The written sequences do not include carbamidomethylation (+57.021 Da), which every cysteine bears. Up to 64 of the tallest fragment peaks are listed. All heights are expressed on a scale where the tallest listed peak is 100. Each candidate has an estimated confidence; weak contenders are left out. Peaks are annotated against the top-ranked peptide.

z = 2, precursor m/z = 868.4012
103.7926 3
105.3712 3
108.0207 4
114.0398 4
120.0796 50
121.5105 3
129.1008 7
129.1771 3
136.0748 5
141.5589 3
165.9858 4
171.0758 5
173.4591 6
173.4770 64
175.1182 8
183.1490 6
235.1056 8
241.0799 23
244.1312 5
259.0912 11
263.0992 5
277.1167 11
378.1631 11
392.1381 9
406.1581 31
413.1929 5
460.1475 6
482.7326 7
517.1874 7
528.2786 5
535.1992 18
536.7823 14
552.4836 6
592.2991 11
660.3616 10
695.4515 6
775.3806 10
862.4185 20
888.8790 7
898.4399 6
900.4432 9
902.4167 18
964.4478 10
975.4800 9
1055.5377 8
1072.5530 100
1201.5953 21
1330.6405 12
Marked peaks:
y1: 175.1182
y5: 660.3616
y6: 775.3806
y7: 862.4185
y9: 1072.5530
y9^2+: 536.7823
y10: 1201.5953
y11: 1330.6405
b2: 259.0912
b3: 406.1581
b4: 535.1992
y9-17: 1055.5377
y10-18^2+: 592.2991
b2-18: 241.0799
b4-18: 517.1874
a3: 378.1631
DF-28 internal: 235.1056
DF internal: 263.0992
FE internal: 277.1167
imm F: 120.0796
Interpretation: (+42.01)-TDFEEPLSDEEKVR, probability 0.99
Precursor mass error: -4.0 ppm
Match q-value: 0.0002
Order not shown by the fragments: T1-D2, P6-L7, E10-V13

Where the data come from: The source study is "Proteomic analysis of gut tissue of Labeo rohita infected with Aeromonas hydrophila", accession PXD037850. Organism: Labeo rohita. Digestion was done with trypsin. Fragmentation was carried out by HCD, with Orbitrap Fusion as the instrument.